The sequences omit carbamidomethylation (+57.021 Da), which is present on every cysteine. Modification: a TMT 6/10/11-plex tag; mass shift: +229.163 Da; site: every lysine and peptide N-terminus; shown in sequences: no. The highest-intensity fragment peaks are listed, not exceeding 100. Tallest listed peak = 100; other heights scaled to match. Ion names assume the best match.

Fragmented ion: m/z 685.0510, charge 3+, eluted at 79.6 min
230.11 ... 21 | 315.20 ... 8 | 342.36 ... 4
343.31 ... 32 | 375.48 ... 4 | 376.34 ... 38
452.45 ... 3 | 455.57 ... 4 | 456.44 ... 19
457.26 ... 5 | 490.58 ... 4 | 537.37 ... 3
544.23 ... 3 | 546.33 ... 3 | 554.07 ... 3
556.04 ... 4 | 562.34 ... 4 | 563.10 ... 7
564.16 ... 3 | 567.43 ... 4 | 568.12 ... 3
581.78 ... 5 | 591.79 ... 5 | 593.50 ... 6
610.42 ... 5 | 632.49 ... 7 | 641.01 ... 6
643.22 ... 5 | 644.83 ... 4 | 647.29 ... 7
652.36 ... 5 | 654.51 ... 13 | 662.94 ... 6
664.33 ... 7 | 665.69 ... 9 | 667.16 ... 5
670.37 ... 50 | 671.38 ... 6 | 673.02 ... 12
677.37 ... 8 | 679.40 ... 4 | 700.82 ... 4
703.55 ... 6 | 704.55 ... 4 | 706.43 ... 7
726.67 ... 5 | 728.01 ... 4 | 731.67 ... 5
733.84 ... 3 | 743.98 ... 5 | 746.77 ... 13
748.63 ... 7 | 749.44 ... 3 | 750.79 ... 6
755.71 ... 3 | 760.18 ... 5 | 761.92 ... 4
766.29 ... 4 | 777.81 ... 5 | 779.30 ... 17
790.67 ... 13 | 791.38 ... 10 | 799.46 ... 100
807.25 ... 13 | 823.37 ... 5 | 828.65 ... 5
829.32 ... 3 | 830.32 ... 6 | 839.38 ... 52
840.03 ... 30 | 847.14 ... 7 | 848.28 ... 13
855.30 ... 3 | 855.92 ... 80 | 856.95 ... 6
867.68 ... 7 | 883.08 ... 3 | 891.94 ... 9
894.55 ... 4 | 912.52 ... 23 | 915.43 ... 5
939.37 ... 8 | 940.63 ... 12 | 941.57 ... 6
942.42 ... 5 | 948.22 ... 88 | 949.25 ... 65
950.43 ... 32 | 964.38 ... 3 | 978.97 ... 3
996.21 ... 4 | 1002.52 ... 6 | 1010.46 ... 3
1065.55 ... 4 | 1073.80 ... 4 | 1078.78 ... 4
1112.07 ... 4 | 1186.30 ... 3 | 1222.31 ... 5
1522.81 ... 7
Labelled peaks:
376.34: y1 +K
537.37: y8^2+
799.46: y13^2+
855.92: y14^2+ +L
343.31: b1 +I
456.44: b2 +L
867.68: b6
839.38: b14^2+
677.37: y11-H2O^2+
790.67: y13-H2O^2+
315.20: a1
457.26: b2 M+1
Proposed peptide: ILPEQGLMLTGSADK, carrying a sodium ion in place of a proton (+21.982 Da) at an undetermined site, fairly confident, 90%
Measured neutral mass: 2052.131 Da

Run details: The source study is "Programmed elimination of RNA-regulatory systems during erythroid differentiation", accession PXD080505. Species in the dataset: Homo sapiens and Mus musculus. Enzyme: trypsin. Tandem mass spectra were obtained by CID. Low-resolution MS/MS; allow 0.5 m/z on fragment masses.